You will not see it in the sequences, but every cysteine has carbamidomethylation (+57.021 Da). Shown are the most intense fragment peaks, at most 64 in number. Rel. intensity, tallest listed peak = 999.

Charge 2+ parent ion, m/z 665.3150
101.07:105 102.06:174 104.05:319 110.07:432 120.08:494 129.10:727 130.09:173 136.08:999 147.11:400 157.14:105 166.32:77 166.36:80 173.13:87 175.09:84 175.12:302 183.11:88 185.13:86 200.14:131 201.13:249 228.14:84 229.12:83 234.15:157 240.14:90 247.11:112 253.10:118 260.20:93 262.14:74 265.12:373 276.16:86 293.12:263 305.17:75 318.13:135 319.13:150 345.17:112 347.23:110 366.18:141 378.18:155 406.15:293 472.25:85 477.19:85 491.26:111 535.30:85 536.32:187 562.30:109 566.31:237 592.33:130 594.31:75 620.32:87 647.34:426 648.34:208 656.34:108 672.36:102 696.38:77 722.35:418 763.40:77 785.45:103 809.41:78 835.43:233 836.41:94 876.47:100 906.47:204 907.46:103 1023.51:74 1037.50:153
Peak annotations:
147.11 y1 +K
378.18 y3 +CA
491.26 y4 +L
562.30 y5 +A
722.35 y6 +C
835.43 y7 +I
906.47 y8 +A
1037.50 y9 +M
293.12 b2 +EY
129.10 y1-18
130.09 y1-17
200.14 y2-18
201.13 y2-17
406.15 b3-18
477.19 b4-18
102.06 a1
265.12 a2
104.05 imm(M)
136.08 imm(Y)
Match: EYMAICALCAK
Reliability: 99%
Also possible: none
Modified residues: only the fixed ones
Mass error: +17.1 ppm
Matched intensity: 48%
Taxon: Homo sapiens
Termini: one end was not made by the enzyme

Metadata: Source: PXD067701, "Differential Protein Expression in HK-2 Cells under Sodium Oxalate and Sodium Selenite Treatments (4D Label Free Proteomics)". Sampled organism(s): Homo sapiens. Sample conditions: strain: HK-2; material: cells. Enzyme used for proteolysis: trypsin. Fragmentation by HCD; spectra measured on Q Exactive.